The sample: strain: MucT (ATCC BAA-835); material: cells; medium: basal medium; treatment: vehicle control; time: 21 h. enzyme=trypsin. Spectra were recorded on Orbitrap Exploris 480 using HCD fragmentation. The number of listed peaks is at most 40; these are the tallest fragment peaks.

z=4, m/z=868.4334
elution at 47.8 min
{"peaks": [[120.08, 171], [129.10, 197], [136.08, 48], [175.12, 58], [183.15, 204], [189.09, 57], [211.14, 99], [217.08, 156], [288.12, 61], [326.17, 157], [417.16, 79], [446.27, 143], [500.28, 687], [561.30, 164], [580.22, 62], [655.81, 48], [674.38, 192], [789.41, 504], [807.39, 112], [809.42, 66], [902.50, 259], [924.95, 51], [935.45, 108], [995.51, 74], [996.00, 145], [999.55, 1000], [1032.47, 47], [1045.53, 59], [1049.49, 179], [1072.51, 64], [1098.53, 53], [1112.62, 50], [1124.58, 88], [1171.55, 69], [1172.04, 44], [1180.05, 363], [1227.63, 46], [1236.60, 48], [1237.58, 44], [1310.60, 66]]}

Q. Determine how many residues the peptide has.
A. It contains 31 residues.

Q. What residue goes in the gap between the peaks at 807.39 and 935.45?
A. They sit 128.06 apart, and that matches glutamine (Q) (residue mass 128.06).

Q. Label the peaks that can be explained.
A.
* 120.08 = Imm-F
* 136.08 = Imm-Y
* 175.12 = y1
* 183.15 = int IP-CO
* 189.09 = a2
* 211.14 = int IP
* 217.08 = b2
* 288.12 = b3
* 326.17 = int DIP
* 417.16 = b4
* 446.27 = y4
* 500.28 = y9++
* 561.30 = y5
* 580.22 = b5
* 674.38 = y6
* 789.41 = y7
* 807.39 = b7
* 902.50 = y8
* 924.95 = b17++
* 935.45 = b8
* 999.55 = y9
* 1032.47 = b9-NH3
* 1049.49 = b9
* 1112.62 = y10
* 1180.05 = b21++
* 1236.60 = b22++

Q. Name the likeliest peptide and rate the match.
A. TDAEYKVQNPDGTMGKITFFDIPLDLDSIAR [0.99]

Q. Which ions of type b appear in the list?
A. b2, b3, b4, b5, b7, b8, b9, b17, b21 and b22.

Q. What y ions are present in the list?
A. y1, y4, y5, y6, y7, y8, y9 and y10.

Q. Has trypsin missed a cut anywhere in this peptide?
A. 2 missed, following K6 and K16.

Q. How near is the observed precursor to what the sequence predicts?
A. Error -0.9 ppm vs. calculated m/z 868.4342.